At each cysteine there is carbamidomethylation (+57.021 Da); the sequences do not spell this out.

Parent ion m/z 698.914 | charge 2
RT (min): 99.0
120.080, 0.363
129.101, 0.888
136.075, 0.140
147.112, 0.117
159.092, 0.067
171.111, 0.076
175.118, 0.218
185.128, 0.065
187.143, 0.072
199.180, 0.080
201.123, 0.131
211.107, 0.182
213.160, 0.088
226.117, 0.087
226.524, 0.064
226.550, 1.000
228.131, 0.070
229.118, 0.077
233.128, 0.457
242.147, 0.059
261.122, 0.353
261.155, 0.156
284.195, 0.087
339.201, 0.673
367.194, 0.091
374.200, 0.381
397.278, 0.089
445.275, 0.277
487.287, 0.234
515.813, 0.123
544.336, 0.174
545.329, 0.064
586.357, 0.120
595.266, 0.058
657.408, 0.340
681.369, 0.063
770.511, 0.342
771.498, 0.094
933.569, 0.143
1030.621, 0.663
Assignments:
147.11  y(1) +K
261.16  y(2) +N
445.28  y(4) +AL
544.34  y(5) +V
770.51  y(7) +IL
933.57  y(8) +Y
1030.62  y(9) +P
515.81  y(9)^2
211.11  b(2) +(-17.03)-QV
367.19  b(4) +GV
129.10  y(1)-18
339.20  a(4)
284.20  internal-LVA
397.28  internal-ILVA
487.29  internal-PYIL
586.36  internal-PYILV
136.08  imm Y
Leading candidate: (-17.03)-QVGVPYILVALNK
Probability: 50%
Alternatives: (-17.03)-QVGVPYLLVALNK (50%)
Measured neutral mass: 1395.813 Da

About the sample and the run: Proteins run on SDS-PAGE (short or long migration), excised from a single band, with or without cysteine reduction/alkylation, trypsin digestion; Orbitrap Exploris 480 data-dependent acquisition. Conditions of this sample: material: tomb wall material. Protein digestion was performed with trypsin. Acquisition details: instrument Orbitrap Exploris 480, fragmentation HCD.